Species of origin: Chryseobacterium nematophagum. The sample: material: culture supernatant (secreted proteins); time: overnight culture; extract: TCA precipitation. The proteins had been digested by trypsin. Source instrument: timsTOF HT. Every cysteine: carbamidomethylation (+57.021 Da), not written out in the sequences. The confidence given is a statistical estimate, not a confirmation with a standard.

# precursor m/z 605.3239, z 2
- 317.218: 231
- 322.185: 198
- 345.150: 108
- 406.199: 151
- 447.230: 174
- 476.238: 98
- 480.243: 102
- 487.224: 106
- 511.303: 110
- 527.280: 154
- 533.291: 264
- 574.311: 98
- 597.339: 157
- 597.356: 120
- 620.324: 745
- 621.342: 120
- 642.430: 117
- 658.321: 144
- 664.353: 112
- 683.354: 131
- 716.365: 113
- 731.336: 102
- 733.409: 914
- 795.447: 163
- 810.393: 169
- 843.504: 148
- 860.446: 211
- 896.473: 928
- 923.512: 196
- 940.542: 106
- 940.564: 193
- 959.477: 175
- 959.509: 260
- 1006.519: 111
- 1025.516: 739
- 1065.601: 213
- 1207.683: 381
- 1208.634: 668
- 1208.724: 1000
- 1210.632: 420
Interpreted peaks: {"y3": 317.22, "y5": 533.29, "y6": 620.32, "y7": 733.41, "y8": 896.47, "y9": 1025.52, "internal-LEY": 406.20}
Rank 1: ALEYLSSQ(+0.98)GLK
Confidence in the match: 98%
Competing matches: -
Formula: C54H88N12O19
Calculated monoisotopic mass: 1208.6289 Da
Precursor mass error: +3.6 ppm
Intensity explained: 37%
Bond coverage: 6 of 10
Source protein: Rhodanese-like domain-containing protein (D1632_14205, A0A3M7L805)
Neutral mass: 1208.633 Da
Order taken from the database: A1-L2, S7-Q8, G9-K11